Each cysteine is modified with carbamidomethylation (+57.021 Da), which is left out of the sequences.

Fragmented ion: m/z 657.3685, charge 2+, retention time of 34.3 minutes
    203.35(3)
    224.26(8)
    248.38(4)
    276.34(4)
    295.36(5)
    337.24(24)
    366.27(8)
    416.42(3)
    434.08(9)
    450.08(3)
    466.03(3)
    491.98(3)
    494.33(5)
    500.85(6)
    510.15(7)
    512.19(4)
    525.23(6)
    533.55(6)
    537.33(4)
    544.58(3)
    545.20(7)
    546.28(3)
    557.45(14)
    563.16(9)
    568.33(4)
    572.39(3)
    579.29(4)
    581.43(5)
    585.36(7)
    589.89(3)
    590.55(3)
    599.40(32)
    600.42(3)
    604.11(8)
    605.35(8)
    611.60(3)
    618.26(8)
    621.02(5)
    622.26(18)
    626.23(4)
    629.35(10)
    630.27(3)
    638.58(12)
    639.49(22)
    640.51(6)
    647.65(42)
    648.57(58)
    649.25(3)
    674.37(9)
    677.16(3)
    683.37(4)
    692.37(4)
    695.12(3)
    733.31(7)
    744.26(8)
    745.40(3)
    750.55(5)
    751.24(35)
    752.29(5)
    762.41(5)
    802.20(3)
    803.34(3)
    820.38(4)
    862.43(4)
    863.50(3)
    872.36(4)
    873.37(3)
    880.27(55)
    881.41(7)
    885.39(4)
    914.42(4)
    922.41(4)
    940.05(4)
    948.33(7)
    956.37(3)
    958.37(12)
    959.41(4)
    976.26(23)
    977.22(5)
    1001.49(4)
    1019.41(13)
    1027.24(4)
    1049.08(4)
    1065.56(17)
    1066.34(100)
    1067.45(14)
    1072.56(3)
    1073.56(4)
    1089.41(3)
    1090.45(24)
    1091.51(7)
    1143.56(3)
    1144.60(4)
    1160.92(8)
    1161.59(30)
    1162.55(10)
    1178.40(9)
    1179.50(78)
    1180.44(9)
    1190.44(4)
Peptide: K(+6)LWEEQQAAAK(+6)
Confidence in the match: 99%
Other possibilities: n/a
Modified residues: a heavy SILAC label on K1 and a heavy SILAC label on K11
Precursor error: +3.5 ppm
Explained intensity: 52%
Bond coverage: 10 of 10
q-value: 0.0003
Protein: Glucosidase 2 subunit beta (Prkcsh, O08795)
Species: Mus musculus
Measured neutral mass: 1312.722 Da
Order taken from the database: none
Peak identities: 366.27 = y4 | 622.26 = y6 | 751.24 = y7 | 880.27 = y8 | 1066.34 = y9 | 1179.50 = y10 | 434.08 = b3 | 563.16 = b4 | 692.37 = b5 | 820.38 = b6 | 948.33 = b7 | 1019.41 = b8 | 1090.45 = b9 | 1161.59 = b10 | 733.31 = y7-H2O | 545.20 = b4-H2O | 674.37 = b5-H2O | 802.20 = b6-H2O | 648.57 = parent-H2O 2+ | 752.29 = y7 M+1 | 881.41 = y8 M+1 | 1067.45 = y9 M+1 | 1091.51 = b9 M+1 | 1162.55 = b10 M+1 | 1180.44 = y10 M+1

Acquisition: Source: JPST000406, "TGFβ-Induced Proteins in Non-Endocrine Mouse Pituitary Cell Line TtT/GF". Organism: Mus musculus. Experimental condition: strain: TtT/GF; material: cultured cells; silac mix: vehicle (light) and SB431542 TGFβ receptor I inhibitor (heavy); fraction: fraction 11. Protease for the digest: trypsin. MS used: LTQ Orbitrap. MS2 resolution: low (0.5 m/z tolerance).